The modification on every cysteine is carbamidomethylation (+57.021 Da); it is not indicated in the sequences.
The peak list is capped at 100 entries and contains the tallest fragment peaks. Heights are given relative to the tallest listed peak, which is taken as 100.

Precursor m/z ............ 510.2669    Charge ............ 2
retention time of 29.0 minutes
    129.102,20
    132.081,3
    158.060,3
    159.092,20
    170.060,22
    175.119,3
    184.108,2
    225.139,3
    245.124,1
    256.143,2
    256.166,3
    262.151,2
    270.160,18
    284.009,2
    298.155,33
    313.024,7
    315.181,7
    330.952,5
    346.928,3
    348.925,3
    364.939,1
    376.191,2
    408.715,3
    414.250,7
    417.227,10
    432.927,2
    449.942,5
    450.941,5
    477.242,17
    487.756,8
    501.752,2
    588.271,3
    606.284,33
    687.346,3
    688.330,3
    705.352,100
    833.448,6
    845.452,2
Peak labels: 175.119 -> y1, 262.151 -> y2, 376.191 -> y3, 477.242 -> y4, 606.284 -> y5, 705.352 -> y6, 833.448 -> y7, 417.227 -> y7^2+, 315.181 -> b2, 414.250 -> b3, 245.124 -> y2-NH3, 588.271 -> y5-H2O, 687.346 -> y6-H2O, 688.330 -> y6-NH3, 408.715 -> y7-NH3^2+, 298.155 -> b2-NH3, 501.752 -> precursor-NH3^2+, 159.092 -> immonium W
Proposed peptide: WKVETNSR - firm, 99%
Molecular formula: C44H70N14O14
Share of listed intensity explained: 68%
Bonds covered: 7 of 7
Protein match: Exosome complex component RRP4 (EXOSC2, Q13868)
Taxon: Homo sapiens

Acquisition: The sample was taken from Homo sapiens. Digest: trypsin. MS/MS fragmentation: HCD.